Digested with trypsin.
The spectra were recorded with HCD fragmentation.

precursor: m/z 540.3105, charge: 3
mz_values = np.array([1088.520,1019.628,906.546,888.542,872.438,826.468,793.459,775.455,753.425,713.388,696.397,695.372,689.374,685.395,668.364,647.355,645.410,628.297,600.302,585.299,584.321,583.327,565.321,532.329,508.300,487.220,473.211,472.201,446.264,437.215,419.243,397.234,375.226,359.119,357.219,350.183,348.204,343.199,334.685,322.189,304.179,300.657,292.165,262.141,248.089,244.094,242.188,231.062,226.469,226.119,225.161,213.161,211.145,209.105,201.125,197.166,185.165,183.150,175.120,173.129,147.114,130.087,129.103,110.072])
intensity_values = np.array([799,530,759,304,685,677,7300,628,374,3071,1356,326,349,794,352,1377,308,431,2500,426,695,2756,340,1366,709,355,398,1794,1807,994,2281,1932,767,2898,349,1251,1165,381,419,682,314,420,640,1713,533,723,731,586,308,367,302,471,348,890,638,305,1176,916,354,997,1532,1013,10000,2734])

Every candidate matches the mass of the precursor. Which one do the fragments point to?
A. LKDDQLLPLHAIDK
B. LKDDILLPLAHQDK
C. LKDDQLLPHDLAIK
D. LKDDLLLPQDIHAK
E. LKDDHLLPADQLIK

A fits best.

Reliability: very strong
Matched peaks: y1 147.114, y2 262.141, y3 375.226, y4 446.264, y5 583.327, y5++ 292.165, y7 793.459, y7++ 397.234, y8 906.546, y9 1019.628, y12++ 689.374, y13++ 753.425, b2 242.188, b3 357.219, b5 600.302, b5++ 300.657, b6 713.388, b7 826.468, y1-H2O 129.103, y1-NH3 130.087, y7-H2O 775.455, y8-H2O 888.542, b2-NH3 225.161, b6-H2O 695.372, a6 685.395, LP-CO internal 183.150, HA internal 209.105, LP internal 211.145, DD internal 231.062, DQ internal 244.094, LHA internal 322.189, PLH internal 348.204, DDQ internal 359.119, PLHA internal 419.243, HAID internal 437.215, KDDQ internal 487.220, PLHAI internal 532.329, PLHAID internal 647.355, imm. H 110.072